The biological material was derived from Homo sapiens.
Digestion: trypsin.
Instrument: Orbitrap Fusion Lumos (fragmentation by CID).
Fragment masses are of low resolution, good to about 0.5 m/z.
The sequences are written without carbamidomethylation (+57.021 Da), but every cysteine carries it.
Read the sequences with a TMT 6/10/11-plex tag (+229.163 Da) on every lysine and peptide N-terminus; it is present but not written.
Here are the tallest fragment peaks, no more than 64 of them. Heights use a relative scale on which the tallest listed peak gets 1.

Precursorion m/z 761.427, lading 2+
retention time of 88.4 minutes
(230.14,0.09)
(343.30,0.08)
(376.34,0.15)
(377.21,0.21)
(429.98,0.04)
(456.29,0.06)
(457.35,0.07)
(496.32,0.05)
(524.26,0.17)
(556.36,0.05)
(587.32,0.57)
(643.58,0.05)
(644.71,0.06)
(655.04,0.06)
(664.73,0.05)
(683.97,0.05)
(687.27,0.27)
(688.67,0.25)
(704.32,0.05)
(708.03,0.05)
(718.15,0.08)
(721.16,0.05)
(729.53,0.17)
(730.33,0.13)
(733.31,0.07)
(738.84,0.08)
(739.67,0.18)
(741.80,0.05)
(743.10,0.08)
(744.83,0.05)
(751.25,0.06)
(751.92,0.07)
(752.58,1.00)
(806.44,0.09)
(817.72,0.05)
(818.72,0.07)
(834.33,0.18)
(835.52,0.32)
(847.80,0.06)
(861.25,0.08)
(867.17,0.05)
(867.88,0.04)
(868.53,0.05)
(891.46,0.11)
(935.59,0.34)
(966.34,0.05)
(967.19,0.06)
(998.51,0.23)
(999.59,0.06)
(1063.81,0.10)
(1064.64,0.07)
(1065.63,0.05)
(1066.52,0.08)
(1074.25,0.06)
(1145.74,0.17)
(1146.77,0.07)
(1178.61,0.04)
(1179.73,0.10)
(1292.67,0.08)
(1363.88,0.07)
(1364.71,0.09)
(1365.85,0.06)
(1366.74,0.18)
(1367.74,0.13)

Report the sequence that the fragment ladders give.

Charge 2+ and m/z 761.427 put the neutral mass of the precursor at 1520.839 Da.

Series: y; read from: C-terminus; start: water plus a proton (19.018):
y1 376.34: +357.32 = K(+229.16)
y3 587.32: +210.98 = tentatively N + P, order unknown
y4 688.67: +101.35 = T
y5 835.52: +146.85 = F
y6 998.51: +162.99 = Y
y7 1145.74: +147.23 = F
Spacing between the final y ion and MH+: 376.11 = F with the terminal +229.16

The b ions, taken from the N-terminus, build up from a proton (1.007):
b1 377.21: +376.20 = F with the terminal +229.16
b2 524.26: +147.05 = F
b3 687.27: +163.01 = Y
b4 834.33: +147.06 = F
b5 935.59: +101.26 = T
From the last b ion up to MH+ less water: 568.25 = unidentified residues

Reading, N- to C-terminus: FFYFT(210.98 Da)K (unresolved stretches are given as masses).

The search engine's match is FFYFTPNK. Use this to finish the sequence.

210.98: PN, 211.096 by calculation
Total: 1520.843 Da calculated, 1520.839 Da from the precursor.

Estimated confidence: near certain, 99%
Peak annotations:
376.34 → y1
377.21 → b1
496.32 → a2
524.26 → b2
587.32 → y3
687.27 → b3
688.67 → y4
752.58 → parent-H2O++
806.44 → a4
834.33 → b4
835.52 → y5
935.59 → b5
998.51 → y6
999.59 → y6 isotope
1145.74 → y7
1146.77 → y7 isotope